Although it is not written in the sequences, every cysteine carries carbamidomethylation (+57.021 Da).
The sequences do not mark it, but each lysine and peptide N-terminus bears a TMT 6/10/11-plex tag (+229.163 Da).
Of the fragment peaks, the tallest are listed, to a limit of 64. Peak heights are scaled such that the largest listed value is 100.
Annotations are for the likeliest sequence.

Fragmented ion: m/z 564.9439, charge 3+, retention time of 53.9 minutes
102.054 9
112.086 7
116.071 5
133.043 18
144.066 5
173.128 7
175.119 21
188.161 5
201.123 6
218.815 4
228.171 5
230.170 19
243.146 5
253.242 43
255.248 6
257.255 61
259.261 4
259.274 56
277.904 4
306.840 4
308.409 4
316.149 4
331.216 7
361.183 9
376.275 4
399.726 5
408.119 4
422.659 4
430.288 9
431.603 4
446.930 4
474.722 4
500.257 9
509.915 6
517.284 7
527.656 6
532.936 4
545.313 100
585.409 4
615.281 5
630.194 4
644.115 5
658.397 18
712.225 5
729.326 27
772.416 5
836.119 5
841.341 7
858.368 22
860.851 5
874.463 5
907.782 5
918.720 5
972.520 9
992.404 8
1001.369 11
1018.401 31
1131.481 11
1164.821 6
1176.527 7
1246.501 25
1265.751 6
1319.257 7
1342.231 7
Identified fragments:
y1 +R	175.119
y3 +GE	361.183
y4 +R	517.284
b1 +T	331.216
b2 +V	430.288
b3 +D	545.313
b4 +I	658.397
y4-17	500.257
y5-17	615.281
y6-17	729.326
y7-17	858.368
y8-17	1018.401
y9-17	1131.481
y10-17	1246.501
imm(E)	102.054
imm(R-17)	112.086
imm(C(cam))	133.043
whole tag	230.170
Candidate peptides:
1. TVDICENDRGER (99%)
Mods: only the fixed ones | Chemical formula: C64[13C]4H114N21[15N]O26S | Monoisotopic mass: 1691.8100 Da | Cleavages seen: 7 of 11 | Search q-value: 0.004 | Neutral mass: 1691.810 Da | Residues the ladder does not order: C5-D8, G10-E11

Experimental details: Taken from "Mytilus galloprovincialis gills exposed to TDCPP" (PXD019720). The sample derives from Mytilus galloprovincialis. Sample conditions: run type: fraction series; material: gills; mixed conditions: control, solvent control (acetone) and TDCPP 10 µg/L at 7 and 28 days; extract: high pH reversed-phase peptide fraction; fraction: fraction 1. Proteolysis: trypsin. Instrument for these spectra: LTQ Orbitrap Elite.